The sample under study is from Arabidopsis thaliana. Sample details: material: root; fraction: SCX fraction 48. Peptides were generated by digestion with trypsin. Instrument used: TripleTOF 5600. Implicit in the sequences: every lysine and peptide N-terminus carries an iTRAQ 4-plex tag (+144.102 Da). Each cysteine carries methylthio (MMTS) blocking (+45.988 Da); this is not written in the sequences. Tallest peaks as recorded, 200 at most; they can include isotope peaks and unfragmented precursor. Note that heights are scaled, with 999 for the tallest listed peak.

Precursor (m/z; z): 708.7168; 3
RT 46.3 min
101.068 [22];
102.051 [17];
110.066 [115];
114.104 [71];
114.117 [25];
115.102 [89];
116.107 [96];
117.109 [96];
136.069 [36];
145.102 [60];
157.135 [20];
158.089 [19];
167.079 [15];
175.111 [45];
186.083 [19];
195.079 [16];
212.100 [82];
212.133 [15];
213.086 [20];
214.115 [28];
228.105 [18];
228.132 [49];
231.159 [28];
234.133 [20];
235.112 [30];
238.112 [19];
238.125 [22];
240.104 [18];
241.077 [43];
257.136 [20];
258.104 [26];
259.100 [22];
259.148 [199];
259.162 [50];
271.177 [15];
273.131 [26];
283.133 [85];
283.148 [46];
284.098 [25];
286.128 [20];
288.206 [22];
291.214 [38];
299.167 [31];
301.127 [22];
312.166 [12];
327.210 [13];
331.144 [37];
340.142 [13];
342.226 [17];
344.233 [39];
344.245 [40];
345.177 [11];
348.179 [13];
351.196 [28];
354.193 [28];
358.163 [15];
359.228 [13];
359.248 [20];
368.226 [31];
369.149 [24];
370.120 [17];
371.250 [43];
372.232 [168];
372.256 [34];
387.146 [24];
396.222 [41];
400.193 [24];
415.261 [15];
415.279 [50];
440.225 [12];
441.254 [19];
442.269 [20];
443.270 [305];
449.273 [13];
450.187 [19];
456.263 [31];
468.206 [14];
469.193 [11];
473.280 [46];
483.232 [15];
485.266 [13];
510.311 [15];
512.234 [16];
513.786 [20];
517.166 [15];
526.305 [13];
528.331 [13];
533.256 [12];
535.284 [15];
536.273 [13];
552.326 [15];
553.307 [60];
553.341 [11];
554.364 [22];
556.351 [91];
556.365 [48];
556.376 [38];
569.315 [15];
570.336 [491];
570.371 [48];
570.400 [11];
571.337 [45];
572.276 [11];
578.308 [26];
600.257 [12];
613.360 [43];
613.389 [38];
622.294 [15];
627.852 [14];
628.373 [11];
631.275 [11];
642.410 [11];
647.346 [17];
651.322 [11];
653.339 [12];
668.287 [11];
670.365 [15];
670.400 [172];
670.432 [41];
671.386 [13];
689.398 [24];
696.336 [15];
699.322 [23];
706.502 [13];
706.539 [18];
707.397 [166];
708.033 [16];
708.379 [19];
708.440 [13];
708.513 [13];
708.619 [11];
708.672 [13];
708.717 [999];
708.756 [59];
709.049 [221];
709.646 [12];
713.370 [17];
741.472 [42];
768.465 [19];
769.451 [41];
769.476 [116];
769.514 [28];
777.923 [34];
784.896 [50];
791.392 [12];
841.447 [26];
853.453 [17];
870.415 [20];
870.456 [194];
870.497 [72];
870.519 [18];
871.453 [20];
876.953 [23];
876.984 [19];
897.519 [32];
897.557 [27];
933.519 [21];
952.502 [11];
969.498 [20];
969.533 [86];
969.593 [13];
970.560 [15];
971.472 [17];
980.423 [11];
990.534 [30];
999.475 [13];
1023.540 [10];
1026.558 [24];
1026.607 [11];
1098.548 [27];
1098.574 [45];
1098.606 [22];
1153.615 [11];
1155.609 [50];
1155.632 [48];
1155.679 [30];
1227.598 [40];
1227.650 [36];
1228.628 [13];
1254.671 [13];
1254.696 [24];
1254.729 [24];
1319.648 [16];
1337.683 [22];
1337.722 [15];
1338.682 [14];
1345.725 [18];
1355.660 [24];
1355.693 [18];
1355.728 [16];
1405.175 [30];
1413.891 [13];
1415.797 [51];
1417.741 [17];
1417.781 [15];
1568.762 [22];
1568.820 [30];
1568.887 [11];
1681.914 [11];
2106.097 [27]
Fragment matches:
708.717	prec 3+
570.336	y5
443.270	b3
709.049	prec 3+ isotope
259.148	b1
870.456	y7
670.400	b6
372.232	b2
769.476	b7
116.107	reporter
117.109	reporter
556.351	b4
115.102	reporter
969.533	y8
114.104	reporter
553.307	y5-NH3
784.896	y14 2+
415.279	a3
1155.609	b10
228.132	internal-VQ
473.280	y4
571.337	y5 isotope
1098.574	y9
741.472	a7
396.222	internal-PNAL
344.245	a2
1227.598	y10
613.389	b5
897.519	b8
456.263	y4-NH3
354.193	y6 2+
231.159	a1
841.447	y15 2+
114.117	reporter
1026.558	b9
1355.660	y11
1254.696	b11
876.953	y16 2+
301.127	internal-YH
288.206	y2
1337.683	y11-H2O
1568.762	y14
871.453	y7 isotope
158.089	y1-NH3
1417.741	b12
271.177	y2-NH3
1338.682	y11-H2O isotope
485.266	y8 2+
952.502	y8-NH3
Top candidate: NIAIGGVQEEVYHPNALR
Conf.: 0.99
Modified residues: only the fixed ones; Calculated mass: 2123.1245 Da; Intensity explained: 55%; Order not fixed by the main ion series: N15-A16, L17-R18